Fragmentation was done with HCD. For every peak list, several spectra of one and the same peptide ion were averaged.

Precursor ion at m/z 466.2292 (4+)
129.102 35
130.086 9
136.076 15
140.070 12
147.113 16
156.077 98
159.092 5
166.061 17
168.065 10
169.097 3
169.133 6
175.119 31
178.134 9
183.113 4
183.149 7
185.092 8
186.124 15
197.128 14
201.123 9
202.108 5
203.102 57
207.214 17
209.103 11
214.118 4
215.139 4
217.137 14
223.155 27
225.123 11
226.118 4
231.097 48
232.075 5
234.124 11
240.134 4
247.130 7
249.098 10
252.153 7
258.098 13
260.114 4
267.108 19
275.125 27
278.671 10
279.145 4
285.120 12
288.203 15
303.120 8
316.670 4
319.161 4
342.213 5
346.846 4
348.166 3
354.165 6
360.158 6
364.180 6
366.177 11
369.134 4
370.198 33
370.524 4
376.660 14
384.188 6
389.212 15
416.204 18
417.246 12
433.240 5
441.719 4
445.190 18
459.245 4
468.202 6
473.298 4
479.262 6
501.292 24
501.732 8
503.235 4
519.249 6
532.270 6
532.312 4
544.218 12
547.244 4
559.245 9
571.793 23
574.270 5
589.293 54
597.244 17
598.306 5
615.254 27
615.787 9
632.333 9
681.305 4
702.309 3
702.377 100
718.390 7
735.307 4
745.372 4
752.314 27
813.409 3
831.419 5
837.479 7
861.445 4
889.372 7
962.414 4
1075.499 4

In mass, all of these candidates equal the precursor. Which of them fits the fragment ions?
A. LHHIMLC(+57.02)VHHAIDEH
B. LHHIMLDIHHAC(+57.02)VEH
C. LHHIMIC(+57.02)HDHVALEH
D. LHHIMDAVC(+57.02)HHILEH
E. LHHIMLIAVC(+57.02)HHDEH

It's B: LHHIMLDIHHAC(+57.02)VEH. Match counts for b and y ions: 8 for A, 16 for B, 9 for C, 8 for D and 8 for E.

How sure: 99%
Ion assignments: 156.077 (y1), 370.198 (b3-H2O), 752.314 (y6), 615.254 (y5), 223.155 (a2), 501.292 (b4), 267.108 (y2-H2O), 445.190 (y7 2+), 597.244 (y5-H2O), 376.660 (y6 2+), 285.120 (y2), 544.218 (y4), 366.177 (y3-H2O), 559.245 (y9 2+), 615.787 (y10 2+), 632.333 (b5), 501.732 (y8 2+), 889.372 (y7), 468.202 (internal HAC(+57.02)V), 479.262 (internal LDIH), 519.249 (internal HHIM), 384.188 (y3), 360.158 (internal MLD), 473.298 (a4), 503.235 (internal DIHH), 459.245 (internal IHHA), 369.134 (internal HAC(+57.02)), 681.305 (y11 2+), 316.670 (b5 2+)